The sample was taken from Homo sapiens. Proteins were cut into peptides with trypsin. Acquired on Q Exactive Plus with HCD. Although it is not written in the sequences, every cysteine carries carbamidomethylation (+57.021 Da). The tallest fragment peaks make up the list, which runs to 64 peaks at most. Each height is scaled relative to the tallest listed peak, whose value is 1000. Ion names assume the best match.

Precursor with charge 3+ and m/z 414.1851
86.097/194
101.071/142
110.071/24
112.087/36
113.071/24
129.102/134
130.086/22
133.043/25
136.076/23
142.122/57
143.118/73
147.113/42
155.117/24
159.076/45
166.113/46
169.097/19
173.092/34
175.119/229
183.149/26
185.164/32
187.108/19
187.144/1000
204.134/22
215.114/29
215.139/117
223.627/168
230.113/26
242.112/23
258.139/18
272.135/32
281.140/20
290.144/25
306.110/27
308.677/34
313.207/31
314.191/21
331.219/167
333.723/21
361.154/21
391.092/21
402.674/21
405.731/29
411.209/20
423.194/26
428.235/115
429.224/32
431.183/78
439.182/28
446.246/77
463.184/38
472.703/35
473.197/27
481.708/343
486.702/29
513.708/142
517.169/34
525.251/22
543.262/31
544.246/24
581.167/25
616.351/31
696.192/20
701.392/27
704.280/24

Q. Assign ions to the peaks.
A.
m/z 187.144: a2
m/z 481.708: y8-64^2
m/z 175.119: y1
m/z 86.097: L/I immonium
m/z 223.627: y3^2
m/z 331.219: y2
m/z 513.708: y8^2
m/z 215.139: b2
m/z 428.235: y3-18
m/z 431.183: y7-64^2
m/z 446.246: y3
m/z 166.113: y2^2
m/z 159.076: TG internal
m/z 463.184: y7^2
m/z 112.087: R-17 immonium
m/z 429.224: y3-17
m/z 272.135: N[Deamidated]R internal
m/z 313.207: y2-18
m/z 543.262: y4-18
m/z 215.114: y3-17^2
m/z 306.110: TGM[Oxidation] internal
m/z 133.043: C(cam) immonium
m/z 544.246: y4-17
m/z 704.280: y5-17
m/z 314.191: y2-17
m/z 361.154: y5^2
m/z 391.092: CN[Deamidated]N[Deamidated] internal
m/z 281.140: y4^2

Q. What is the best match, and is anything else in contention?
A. TITGM[Oxidation]CN[Deamidated]N[Deamidated]RR
Estimated confidence: confident

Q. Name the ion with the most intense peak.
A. It is a2 at m/z 187.144: the first 2 residues (TI), charge 1+, minus CO.

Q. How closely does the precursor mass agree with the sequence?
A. A theoretical m/z of 414.1851 puts the error at -0.1 ppm.

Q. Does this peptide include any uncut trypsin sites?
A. Yes; the enzyme missed 1, after R9.